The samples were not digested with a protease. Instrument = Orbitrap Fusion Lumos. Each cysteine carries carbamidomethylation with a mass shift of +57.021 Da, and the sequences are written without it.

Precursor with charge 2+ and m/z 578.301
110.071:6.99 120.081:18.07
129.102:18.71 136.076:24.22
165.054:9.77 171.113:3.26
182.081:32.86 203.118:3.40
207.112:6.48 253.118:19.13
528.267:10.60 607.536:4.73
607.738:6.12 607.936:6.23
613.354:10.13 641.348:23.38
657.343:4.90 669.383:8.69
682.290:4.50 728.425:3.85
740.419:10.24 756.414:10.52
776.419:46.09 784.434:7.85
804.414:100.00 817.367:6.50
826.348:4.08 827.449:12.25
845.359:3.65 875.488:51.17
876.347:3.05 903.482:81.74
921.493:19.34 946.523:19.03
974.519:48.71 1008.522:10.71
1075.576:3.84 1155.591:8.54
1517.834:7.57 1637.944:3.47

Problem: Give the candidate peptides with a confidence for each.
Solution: FSHRIYVAY [0.99]

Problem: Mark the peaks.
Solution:
- b6, 804.414
- b7, 903.482
- a7, 875.488
- b8, 974.519
- a6, 776.419
- y1, 182.081
- Y immonium, 136.076
- b5, 641.348
- y7, 921.493
- y2, 253.118
- a8, 946.523
- F immonium, 120.081
- y8, 1008.522
- b4, 528.267
- a5, 613.354
- precursor, 1155.591
- y6, 784.434
- H immonium, 110.071
- a2, 207.112
- internal-VA, 171.113

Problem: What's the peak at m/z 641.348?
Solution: m/z 641.348 = b5; the first 5 residues (FSHRI), charge 1+.

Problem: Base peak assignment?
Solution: Identity of m/z 804.414: b6 - the first 6 residues (FSHRIY), charge 1+.